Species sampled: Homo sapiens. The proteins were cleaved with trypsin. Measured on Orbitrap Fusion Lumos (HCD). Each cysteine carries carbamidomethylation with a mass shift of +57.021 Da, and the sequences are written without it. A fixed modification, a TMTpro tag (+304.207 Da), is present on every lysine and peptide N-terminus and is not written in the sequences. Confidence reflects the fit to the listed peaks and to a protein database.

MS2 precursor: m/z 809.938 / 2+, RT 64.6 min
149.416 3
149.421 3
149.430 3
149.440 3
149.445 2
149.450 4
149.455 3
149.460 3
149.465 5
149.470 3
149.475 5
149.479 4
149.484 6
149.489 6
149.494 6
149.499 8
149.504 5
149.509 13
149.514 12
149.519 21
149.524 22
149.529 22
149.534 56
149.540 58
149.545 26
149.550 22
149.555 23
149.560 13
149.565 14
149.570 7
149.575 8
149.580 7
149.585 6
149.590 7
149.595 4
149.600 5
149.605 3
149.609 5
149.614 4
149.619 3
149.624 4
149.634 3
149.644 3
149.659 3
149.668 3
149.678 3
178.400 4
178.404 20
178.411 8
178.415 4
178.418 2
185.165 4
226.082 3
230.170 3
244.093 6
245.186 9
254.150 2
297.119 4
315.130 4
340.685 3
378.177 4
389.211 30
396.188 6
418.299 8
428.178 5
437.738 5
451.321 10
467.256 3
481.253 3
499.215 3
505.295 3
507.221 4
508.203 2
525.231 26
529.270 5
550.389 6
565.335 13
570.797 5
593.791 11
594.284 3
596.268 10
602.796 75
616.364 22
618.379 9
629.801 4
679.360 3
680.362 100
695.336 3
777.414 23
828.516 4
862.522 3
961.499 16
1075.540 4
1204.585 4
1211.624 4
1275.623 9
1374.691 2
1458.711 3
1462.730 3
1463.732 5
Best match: LM[Oxidation]DPPSNEAVLL [near certain]
Modifications: oxidation on M2
Chemical formula: C65[13C]7H120N14[15N]2O23S
Cleavages seen: 9 of 11
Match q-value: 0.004
Source protein: ATP-dependent DNA/RNA helicase DHX36 (DHX36, Q9H2U1)
Termini: one end was not made by the enzyme
Residues whose order the peaks leave open: P5-S6
Fragment assignments:
- y_2, 245.19
- b_1, 418.30
- b_2, 565.34
- b_3-CH4SO, 616.36
- b_3, 680.36
- b_4, 777.41
- b_6, 961.50
- b_7, 1075.54
- b_8, 1204.59
- b_9-CH4SO, 1211.62
- b_9, 1275.62
- b_10, 1374.69